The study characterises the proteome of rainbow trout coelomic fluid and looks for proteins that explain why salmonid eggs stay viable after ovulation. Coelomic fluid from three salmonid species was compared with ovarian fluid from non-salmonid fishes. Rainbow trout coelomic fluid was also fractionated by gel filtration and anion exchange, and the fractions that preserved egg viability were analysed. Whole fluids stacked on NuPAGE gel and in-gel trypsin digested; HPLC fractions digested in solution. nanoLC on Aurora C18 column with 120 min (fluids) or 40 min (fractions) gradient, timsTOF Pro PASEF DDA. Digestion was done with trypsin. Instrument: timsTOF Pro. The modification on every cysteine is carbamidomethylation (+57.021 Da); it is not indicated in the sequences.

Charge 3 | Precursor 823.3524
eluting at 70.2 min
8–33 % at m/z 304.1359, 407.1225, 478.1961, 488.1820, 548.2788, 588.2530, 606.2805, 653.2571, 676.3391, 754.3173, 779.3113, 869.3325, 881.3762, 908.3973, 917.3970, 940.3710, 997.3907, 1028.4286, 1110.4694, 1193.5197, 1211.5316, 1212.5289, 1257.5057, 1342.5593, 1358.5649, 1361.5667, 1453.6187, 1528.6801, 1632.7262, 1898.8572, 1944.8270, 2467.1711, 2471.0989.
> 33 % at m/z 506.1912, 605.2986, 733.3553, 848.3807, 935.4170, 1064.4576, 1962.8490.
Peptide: DSM(ox)GVFTDAGLMFESSTAGGTNTR (probable)
Mods: oxidation on M3
Molecular formula: C101H158N28O40S2
Error: -11.2 ppm
Intensity explained: 40%
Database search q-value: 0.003
Measured neutral mass: 2467.035 Da
Labelled peaks: 407.1225: b4; 478.1961: a5; 488.1820: b5-18; 506.1912: b5; 548.2788: y5; 605.2986: y6; 653.2571: b6; 676.3391: y7; 754.3173: b7; 869.3325: b8; 908.3973: y18^2; 940.3710: b9; 997.3907: b10; 1110.4694: b11; 1453.6187: b14-64; 1528.6801: y15